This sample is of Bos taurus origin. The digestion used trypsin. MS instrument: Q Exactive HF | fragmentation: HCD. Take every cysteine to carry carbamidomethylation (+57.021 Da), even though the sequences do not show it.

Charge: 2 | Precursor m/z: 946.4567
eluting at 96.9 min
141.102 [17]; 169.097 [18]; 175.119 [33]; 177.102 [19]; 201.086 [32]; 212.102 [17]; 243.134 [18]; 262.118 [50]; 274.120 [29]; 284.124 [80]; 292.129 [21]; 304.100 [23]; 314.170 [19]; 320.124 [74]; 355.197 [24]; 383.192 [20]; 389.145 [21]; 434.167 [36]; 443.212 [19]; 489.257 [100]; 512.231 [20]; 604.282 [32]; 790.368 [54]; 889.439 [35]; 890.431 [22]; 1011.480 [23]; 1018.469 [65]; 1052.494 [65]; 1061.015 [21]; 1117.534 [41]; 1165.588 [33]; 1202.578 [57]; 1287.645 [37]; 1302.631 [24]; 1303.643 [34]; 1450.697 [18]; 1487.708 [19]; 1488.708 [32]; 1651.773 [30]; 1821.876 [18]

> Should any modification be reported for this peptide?
None to report.

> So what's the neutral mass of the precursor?
The calculation (m/z − 1.00728) × 2 returns 1890.899 Da.

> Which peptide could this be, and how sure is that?
AGLYGQHLYVWDWQR
Probability: 85%

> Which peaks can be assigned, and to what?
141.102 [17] unassigned; 169.097 [18] unassigned; 175.119 [33] y1; 177.102 [19] unassigned; 201.086 [32] unassigned; 212.102 [17] unassigned; 243.134 [18] unassigned; 262.118 [50] unassigned; 274.120 [29] unassigned; 284.124 [80] unassigned; 292.129 [21] unassigned; 304.100 [23] unassigned; 314.170 [19] unassigned; 320.124 [74] unassigned; 355.197 [24] unassigned; 383.192 [20] unassigned; 389.145 [21] unassigned; 434.167 [36] unassigned; 443.212 [19] unassigned; 489.257 [100] y3; 512.231 [20] unassigned; 604.282 [32] y4; 790.368 [54] y5; 889.439 [35] y6; 890.431 [22] unassigned; 1011.480 [23] unassigned; 1018.469 [65] unassigned; 1052.494 [65] y7; 1061.015 [21] unassigned; 1117.534 [41] unassigned; 1165.588 [33] y8; 1202.578 [57] unassigned; 1287.645 [37] unassigned; 1302.631 [24] y9; 1303.643 [34] y9 M+1; 1450.697 [18] unassigned; 1487.708 [19] y11; 1488.708 [32] y11 M+1; 1651.773 [30] unassigned; 1821.876 [18] unassigned

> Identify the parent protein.
Methanethiol oxidase (SELENBP1, Q2KJ32), residues 221 to 235.